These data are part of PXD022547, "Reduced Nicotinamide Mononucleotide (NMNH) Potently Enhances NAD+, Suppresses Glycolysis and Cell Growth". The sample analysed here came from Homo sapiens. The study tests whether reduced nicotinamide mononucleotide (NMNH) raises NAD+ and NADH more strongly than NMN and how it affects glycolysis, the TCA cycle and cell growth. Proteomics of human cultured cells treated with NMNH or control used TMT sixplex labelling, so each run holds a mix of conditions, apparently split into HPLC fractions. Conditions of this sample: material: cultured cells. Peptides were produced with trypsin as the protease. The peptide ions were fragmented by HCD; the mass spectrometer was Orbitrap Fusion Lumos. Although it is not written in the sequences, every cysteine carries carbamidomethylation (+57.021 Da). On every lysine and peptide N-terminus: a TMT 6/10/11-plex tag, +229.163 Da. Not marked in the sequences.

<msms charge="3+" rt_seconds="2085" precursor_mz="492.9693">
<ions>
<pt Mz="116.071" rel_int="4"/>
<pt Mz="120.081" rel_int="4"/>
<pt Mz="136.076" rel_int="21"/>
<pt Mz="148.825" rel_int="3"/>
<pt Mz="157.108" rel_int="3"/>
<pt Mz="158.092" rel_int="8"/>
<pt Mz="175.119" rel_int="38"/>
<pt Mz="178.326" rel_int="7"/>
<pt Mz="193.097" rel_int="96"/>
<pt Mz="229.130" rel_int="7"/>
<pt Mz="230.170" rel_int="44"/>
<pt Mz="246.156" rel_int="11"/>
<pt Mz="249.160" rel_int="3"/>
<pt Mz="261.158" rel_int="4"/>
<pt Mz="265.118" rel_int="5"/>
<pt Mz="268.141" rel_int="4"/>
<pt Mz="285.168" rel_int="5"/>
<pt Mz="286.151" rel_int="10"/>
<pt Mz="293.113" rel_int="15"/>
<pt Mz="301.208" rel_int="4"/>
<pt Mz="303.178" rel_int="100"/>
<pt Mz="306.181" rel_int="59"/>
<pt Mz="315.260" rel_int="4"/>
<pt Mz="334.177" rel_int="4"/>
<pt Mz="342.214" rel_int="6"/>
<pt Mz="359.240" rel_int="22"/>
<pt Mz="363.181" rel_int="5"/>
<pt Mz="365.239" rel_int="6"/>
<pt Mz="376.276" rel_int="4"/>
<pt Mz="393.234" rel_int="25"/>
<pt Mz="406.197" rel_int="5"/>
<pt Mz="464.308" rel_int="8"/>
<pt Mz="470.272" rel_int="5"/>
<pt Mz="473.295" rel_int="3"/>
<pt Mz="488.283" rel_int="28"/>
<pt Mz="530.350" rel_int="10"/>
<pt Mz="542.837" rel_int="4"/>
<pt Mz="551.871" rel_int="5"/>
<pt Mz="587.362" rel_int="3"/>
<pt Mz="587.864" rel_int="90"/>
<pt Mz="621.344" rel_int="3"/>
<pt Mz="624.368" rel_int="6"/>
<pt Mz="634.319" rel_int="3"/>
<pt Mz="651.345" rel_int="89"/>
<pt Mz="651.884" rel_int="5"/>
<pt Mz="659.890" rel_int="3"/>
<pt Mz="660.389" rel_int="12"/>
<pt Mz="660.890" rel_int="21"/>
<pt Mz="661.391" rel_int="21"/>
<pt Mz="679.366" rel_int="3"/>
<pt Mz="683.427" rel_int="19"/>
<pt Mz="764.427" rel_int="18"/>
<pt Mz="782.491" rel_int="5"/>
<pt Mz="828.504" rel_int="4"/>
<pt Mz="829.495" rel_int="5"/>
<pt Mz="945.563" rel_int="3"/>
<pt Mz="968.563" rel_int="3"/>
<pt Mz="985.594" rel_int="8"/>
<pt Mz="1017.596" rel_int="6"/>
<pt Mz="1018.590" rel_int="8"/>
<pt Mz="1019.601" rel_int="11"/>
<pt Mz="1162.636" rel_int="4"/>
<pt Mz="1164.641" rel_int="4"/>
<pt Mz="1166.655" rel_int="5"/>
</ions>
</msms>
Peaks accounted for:
mz,ion
136.076,imm. Y
157.108,y1-H2O
158.092,y1-NH3
175.119,y1
230.170,cleaved tag
285.168,y2-H2O
286.151,y2-NH3
303.178,y2
365.239,a1
393.234,b1
464.308,a2
530.350,b5++
542.837,y7++
587.864,b6++
683.427,internal-PLKD
968.563,y6-NH3
985.594,y6
Top hit: YVPLKDQR (prob. 99%)
PTMs: only the fixed ones
Calculated monoisotopic mass: 1475.8866 Da
Mass error: -0.4 ppm
Bond coverage: 5 of 7
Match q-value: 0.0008
Protein match: Phosphorylase b kinase regulatory subunit beta (PHKB, Q93100)
Protein positions: 470-477
Protein's organism: Homo sapiens
Measured neutral mass: 1475.886 Da
Residues the ladder does not order: P3-K5